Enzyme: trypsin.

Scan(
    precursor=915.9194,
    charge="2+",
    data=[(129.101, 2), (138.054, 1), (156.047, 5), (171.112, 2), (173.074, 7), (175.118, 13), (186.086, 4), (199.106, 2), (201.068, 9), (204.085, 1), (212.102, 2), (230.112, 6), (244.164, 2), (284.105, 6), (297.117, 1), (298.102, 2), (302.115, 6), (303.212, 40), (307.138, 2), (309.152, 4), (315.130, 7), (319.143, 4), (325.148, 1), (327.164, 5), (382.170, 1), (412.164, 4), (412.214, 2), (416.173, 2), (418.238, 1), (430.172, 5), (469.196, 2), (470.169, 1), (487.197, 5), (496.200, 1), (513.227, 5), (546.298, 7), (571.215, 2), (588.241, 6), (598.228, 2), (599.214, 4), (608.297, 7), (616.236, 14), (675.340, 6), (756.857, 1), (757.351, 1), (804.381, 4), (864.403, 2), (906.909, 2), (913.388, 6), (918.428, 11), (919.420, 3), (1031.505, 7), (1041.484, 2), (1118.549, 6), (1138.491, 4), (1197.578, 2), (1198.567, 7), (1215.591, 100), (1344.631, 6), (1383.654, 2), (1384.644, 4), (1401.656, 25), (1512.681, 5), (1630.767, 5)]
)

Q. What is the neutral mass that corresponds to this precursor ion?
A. Neutral mass: 1829.824 Da; formula: (m/z − 1.00728) × 2.

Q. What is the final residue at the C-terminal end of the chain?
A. Arginine (R)

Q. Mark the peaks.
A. {"175.12": "y1 +R", "303.21": "y2 +K", "418.24": "y3 +D", "546.30": "y4 +Q", "675.34": "y5 +E", "804.38": "y6 +E", "918.43": "y7 +N", "1031.51": "y8 +L", "1118.55": "y9 +S", "1215.59": "y10 +P", "608.30": "y10(2+)", "1344.63": "y11 +E", "1401.66": "y12 +G", "1630.77": "y14 +TQ", "864.40": "y15(2+) +P", "201.07": "b2 +CP", "302.12": "b3 +T", "430.17": "b4 +Q", "487.20": "b5 +G", "616.24": "b6 +E", "1197.58": "y10-H2O", "1198.57": "y10-NH3", "1383.65": "y12-H2O", "1384.64": "y12-NH3", "1512.68": "y13-NH3", "284.11": "b3-H2O", "412.16": "b4-H2O", "470.17": "b5-NH3", "598.23": "b6-H2O", "599.21": "b6-NH3", "1138.49": "b11-H2O", "173.07": "a2", "588.24": "a6", "906.91": "prec-H2O(2+)", "171.11": "internal-PT-CO", "186.09": "internal-QG", "199.11": "internal-PT", "212.10": "internal-TQ-H2O", "230.11": "internal-TQ", "297.12": "internal-QGE-H2O", "309.15": "internal-PTQ-H2O", "315.13": "internal-QGE", "327.16": "internal-PTQ", "412.21": "internal-PSLN", "416.17": "internal-TQGE", "513.23": "internal-PTQGE"}

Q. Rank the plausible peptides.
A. CPTQGEPSLNEEQDKR
Confidence in the match: 99%

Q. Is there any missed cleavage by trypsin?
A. 1 missed, following K15.